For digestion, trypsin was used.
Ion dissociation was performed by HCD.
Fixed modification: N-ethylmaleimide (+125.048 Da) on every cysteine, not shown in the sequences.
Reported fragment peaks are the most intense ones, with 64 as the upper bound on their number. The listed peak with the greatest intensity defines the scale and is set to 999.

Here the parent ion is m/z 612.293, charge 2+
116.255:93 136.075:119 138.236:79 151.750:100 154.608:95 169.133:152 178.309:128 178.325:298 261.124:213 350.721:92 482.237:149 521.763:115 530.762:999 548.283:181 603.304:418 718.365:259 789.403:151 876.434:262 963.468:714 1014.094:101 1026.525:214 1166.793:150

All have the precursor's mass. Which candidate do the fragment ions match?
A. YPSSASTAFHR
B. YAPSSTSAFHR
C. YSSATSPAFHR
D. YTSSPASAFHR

A - YPSSASTAFHR. b and y ions matched: 7 for A, 2 for B, 1 for C and 1 for D.

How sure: confident, 99%
Identified fragments:
136.08: imm(Y)
261.12: b(2)
482.24: y(9) 2+
521.76: y(10)-H2O 2+
530.76: y(10) 2+
718.37: y(6)
789.40: y(7)
876.43: y(8)
963.47: y(9)